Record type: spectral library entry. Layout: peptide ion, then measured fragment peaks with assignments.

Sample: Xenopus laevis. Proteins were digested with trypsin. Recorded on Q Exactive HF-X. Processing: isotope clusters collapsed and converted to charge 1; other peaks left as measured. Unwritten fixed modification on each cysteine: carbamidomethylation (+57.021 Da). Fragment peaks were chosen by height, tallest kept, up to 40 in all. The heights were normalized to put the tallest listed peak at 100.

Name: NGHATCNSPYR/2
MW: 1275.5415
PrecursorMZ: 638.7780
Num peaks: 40
103.990 5
110.072 56 immonium H
129.102 24
130.086 6
136.076 8 immonium Y
137.911 5
147.113 16
175.119 10 y1
209.104 14 internal HA
213.711 46
230.150 14
245.078 6
264.109 10
264.539 5
291.120 14 b3-H2O
292.104 9 b3-NH3
301.646 24
309.131 30 b3
380.167 6 b4
394.217 14
399.384 5
435.235 6 y3
443.067 15
544.242 11 y9-H2O²⁺
553.246 39 y9²⁺
564.235 15
566.687 6
581.755 6 y10²⁺
586.749 7
600.339 6
620.276 7
621.757 16
630.268 13 p-NH3²⁺
630.635 6
725.376 6
796.340 22 y6
897.389 67 y7
968.424 100 y8
1126.662 5
1275.555 78
Probability: 0.99

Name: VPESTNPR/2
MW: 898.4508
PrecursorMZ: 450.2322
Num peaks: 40
110.072 100
119.082 21
129.102 47
130.086 6
133.043 5
136.076 15
145.097 5
147.113 13
157.061 7
169.133 6 a2
175.119 19 y1
197.129 6 b2
199.108 14
199.181 6
220.076 12
225.098 11
227.102 11
230.150 9
248.070 6
262.085 6
272.171 6 y2
301.643 27
391.693 8 y7-H2O²⁺
393.214 9
405.109 6
430.277 13
545.303 6
574.295 47 y5
637.284 9
652.377 15
673.378 13
674.349 15
685.327 6 y6-H2O
703.338 52 y6
761.379 50
771.361 7
797.315 7
800.391 93 y7
880.429 17
898.440 19
Probability: 0.98

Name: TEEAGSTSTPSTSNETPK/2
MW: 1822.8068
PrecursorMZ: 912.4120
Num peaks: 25
122.530 6
158.963 43
176.395 6
201.165 6
203.102 19 a2
214.571 9
214.580 14
214.589 9
231.097 37 b2
244.165 18 y2
301.630 59
301.655 7
360.139 28 b3
588.293 8 y5
593.566 7
601.895 7
666.300 21
675.332 11 y6
745.420 15
960.464 100 y9
1061.507 15 y10
1079.415 9
1148.542 34 y11
1249.588 32 y12
1787.124 8
Probability: 0.99

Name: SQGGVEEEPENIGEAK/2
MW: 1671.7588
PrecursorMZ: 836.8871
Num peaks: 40
102.055 4 immonium E
105.066 22
106.356 4
110.071 4
129.102 11 y1-H2O
147.112 4 y1
181.061 9
194.196 4
196.106 4
199.071 4 b2-NH3
214.119 4 internal GGV
216.098 34 b2
218.150 9 y2
259.092 9 internal EE
273.119 14 b3
298.097 6
301.647 20
313.115 4 b4-NH3
330.140 7 b4
401.214 11 a5
401.247 4
404.214 21 y4
429.209 4 b5
480.266 5
517.299 4 y5
631.343 4 y6
663.451 4
799.477 4
857.437 83 y8
887.794 4
986.477 17 y9
1100.508 8
1115.520 23 y10
1157.526 21
1227.550 6
1244.565 44 y11
1343.608 4
1400.653 9 y13
1457.676 37 y14
1592.724 100
Probability: 0.99